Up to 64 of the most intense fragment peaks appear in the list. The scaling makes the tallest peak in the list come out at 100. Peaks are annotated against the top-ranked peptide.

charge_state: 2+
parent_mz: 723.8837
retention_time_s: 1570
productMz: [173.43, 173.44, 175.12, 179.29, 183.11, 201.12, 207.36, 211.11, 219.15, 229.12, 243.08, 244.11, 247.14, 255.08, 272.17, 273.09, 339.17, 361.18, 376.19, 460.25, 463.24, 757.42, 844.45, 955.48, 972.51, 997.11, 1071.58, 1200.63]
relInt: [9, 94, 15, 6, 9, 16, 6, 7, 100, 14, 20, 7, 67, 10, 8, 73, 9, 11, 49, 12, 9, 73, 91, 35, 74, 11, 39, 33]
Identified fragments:
175.12	y1
361.18	y3
460.25	y4
757.42	y7
844.45	y8
972.51	y9
1071.58	y10
1200.63	y11
247.14	b2
376.19	b3
955.48	y9-NH3
219.15	a2
183.11	internal TV-H2O
201.12	internal TV
211.11	internal VE-H2O
229.12	internal VE
ID: FVEVQSPTVVGER - 0.99
Modified residues: none | Formula: C64H103N17O21 | Cleavages seen: 8 of 12 | From protein: Methionine synthase (CD630_35960, Q181J6) | Position in protein: 309-321 | Precursor neutral mass: 1445.753 Da | Stretches of unproven order: F1-V2, P7-V9, G11-E12

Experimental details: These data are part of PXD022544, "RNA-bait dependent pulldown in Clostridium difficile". The sample under study is from Clostridioides difficile 630. The sample: strain: 630; material: cell lysate; extract: RNA-bait pull-down eluate (streptavidin beads). Cleaved with trypsin. Instrument: Orbitrap Fusion (fragmentation by HCD).